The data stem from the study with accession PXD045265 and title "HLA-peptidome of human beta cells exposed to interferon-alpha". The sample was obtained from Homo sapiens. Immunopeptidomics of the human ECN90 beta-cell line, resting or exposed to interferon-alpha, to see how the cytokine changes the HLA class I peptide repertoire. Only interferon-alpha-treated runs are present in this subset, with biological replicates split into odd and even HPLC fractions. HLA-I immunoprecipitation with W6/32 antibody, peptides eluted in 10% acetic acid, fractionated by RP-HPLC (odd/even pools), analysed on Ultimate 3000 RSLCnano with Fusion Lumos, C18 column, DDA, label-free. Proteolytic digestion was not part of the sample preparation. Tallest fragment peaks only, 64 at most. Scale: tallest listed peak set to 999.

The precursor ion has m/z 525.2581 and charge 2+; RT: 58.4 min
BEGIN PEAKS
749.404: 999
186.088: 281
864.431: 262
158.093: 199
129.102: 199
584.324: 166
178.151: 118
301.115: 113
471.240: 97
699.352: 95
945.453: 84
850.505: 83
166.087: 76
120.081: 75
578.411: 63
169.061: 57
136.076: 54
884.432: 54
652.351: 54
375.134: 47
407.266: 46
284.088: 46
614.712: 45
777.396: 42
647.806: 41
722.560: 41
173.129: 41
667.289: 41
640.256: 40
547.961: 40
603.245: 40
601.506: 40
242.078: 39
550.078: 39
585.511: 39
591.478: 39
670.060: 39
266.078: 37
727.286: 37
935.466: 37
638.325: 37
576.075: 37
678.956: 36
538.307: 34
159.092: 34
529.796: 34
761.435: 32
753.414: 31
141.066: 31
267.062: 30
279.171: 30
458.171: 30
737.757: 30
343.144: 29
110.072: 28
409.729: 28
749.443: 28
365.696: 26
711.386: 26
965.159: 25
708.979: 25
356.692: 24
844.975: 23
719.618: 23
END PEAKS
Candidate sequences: {"NADPNMKLF": "high"}
Modified residues: none
Precursor error: +0.5 ppm
Explained intensity: 57%
Protein match: Far upstream element-binding protein 1 (FUBP1, Q96AE4)
Taxon: Homo sapiens
Measured neutral mass: 1048.502 Da
Labelled peaks:
imm(F) 120.081
a2 158.093
y1 166.087
b2-NH3 169.061
b2 186.088
y2 279.171
b3-NH3 284.088
b3 301.115
internal-PNM 343.144
y3 407.266
internal-DPNM 458.171
internal-PNMK 471.240
y4 538.307
internal-PNMKL 584.324
y5 652.351
y6 749.404
y7 864.431
b8 884.432
y8 935.466